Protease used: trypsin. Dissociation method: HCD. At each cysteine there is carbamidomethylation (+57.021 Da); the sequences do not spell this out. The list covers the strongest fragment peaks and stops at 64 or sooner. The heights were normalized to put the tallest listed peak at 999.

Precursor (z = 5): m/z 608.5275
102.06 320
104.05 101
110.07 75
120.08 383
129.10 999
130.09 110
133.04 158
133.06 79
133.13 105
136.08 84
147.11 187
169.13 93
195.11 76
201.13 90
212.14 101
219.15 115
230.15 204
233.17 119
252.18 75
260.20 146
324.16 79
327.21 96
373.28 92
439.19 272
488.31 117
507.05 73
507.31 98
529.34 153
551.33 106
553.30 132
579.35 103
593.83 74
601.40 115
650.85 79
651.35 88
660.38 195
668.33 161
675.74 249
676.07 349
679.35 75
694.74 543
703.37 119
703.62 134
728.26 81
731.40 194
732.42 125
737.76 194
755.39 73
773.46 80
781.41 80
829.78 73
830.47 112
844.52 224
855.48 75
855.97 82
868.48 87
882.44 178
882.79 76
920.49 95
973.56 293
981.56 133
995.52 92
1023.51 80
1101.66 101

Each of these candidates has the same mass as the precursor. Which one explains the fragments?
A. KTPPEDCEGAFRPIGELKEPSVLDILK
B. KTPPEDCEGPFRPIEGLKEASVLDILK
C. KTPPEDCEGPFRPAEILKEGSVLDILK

Option C.

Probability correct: 99%
Ions assigned:
147.11,y1+
260.20,y2+
373.28,y3+
488.31,y4+
601.40,y5+
844.52,y8+
973.56,y9+
1101.66,y10+
551.33,y10++
675.74,y18+++
694.74,y19+++
737.76,y20+++
230.15,b2+
327.21,b3+
553.30,b5+
668.33,b6+
129.10,y1-H2O+
130.09,y1-NH3+
212.14,b2-H2O+
324.16,int PPE
439.19,int PPED
728.26,int PPEDCE
102.06,imm(E)
120.08,imm(F)
133.04,imm(C(cam))
676.07,y18+++ iso1